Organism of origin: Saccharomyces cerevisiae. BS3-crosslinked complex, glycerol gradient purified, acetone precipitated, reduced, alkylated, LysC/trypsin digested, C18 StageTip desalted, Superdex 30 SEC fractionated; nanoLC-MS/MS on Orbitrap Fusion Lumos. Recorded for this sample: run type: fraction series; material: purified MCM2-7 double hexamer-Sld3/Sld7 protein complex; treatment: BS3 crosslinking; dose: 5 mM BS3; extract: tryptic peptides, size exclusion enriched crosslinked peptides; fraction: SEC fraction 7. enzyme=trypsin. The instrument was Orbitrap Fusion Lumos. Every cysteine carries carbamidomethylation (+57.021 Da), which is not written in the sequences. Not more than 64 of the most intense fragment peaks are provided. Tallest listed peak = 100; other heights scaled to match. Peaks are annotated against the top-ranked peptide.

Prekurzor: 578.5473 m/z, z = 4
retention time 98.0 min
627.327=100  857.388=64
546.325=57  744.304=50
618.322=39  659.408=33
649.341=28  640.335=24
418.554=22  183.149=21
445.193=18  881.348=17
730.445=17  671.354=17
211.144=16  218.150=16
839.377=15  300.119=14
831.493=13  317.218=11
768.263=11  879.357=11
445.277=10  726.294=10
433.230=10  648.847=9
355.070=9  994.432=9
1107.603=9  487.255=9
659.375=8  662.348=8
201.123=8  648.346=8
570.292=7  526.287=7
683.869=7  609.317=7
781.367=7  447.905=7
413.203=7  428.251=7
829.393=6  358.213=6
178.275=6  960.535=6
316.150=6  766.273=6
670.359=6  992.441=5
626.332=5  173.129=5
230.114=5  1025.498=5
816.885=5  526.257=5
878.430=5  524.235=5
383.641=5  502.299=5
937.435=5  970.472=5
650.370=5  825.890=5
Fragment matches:
m/z 173.129: a2
m/z 201.123: b2
m/z 218.150: y2
m/z 316.150: b3
m/z 317.218: y3
m/z 358.213: PLF internal
m/z 428.251: y4-NH3
m/z 445.193: b4
m/z 445.277: y4
m/z 487.255: PLFE internal
m/z 524.235: b5-H2O
m/z 546.325: y5
m/z 650.370: y12-H2O 2+
m/z 659.375: y12 2+
m/z 659.408: y6
m/z 730.445: y7
m/z 768.263: b7
m/z 831.493: y8
m/z 881.348: b8
m/z 960.535: y9
m/z 994.432: b9
m/z 1107.603: y10
Likeliest peptide: LSDEPSDIIPLFETAITQVAK, carrying an aluminium ion in place of three protons (+23.958 Da) at an undetermined site - probable, 90%
Source protein: Minichromosome maintenance protein 5 (MCM5, P29496)
Protein positions: 79-99
Taxon: Saccharomyces cerevisiae
Observed mass: 2310.160 Da